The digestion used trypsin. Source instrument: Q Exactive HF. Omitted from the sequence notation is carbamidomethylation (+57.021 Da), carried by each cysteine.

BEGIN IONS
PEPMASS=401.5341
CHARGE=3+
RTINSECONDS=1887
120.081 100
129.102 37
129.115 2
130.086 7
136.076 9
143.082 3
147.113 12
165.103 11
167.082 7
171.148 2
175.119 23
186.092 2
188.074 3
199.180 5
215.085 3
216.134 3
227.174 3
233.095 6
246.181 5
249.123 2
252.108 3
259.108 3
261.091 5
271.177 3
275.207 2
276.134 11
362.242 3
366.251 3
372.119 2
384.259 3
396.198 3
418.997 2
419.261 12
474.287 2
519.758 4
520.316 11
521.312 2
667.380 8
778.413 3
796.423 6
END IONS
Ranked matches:
- FQMEFTGSKK (99%)
Mods: none
Calculated monoisotopic mass: 1201.5801 Da
Precursor error: +0.3 ppm
Backbone bonds with an ion: 8 of 9
Assignments:
120.081	immonium F
129.102	y1-18
130.086	y1-17
147.113	y1
216.134	internal SK
233.095	internal ME-28
249.123	internal FT
259.108	b2-17
261.091	internal ME
275.207	y2
276.134	b2
362.242	y3
419.261	y4
519.758	y9-17^2
520.316	y5
667.380	y6
778.413	y7-18
796.423	y7